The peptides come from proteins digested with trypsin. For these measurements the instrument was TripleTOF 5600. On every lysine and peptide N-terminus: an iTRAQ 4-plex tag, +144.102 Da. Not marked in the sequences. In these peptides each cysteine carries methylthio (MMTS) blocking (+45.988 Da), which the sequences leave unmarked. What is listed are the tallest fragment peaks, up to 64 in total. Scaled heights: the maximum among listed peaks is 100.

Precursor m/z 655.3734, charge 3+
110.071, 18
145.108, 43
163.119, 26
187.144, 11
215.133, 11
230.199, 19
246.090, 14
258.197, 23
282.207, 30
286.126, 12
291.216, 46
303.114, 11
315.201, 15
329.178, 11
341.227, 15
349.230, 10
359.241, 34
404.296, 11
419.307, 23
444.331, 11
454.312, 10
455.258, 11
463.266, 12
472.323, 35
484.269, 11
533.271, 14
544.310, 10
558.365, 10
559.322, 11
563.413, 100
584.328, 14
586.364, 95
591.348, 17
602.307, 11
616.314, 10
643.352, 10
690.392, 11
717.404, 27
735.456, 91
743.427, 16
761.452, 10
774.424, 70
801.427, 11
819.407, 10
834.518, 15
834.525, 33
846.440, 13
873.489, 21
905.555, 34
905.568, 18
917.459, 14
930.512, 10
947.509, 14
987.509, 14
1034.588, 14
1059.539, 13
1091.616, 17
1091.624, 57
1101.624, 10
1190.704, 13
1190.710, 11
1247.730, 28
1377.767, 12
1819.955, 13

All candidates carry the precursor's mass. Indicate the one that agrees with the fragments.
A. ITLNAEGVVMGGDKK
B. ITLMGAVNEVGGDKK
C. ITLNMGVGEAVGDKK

Select C (ITLNMGVGEAVGDKK).

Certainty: confident
Interpreted peaks: 145.108 = tag ion, 230.199 = a1, 246.090 = int NM, 258.197 = b1, 282.207 = y2²⁺, 291.216 = y1, 329.178 = int TLN, 341.227 = b2-H2O, 359.241 = b2, 444.331 = a3, 454.312 = b3-H2O, 472.323 = b3, 563.413 = y2, 586.364 = b4, 717.404 = b5, 735.456 = y4, 774.424 = b6, 834.525 = y5, 873.489 = b7, 905.568 = y6, 930.512 = b8, 1034.588 = y7, 1059.539 = b9, 1091.624 = y8, 1190.704 = y9, 1247.730 = y10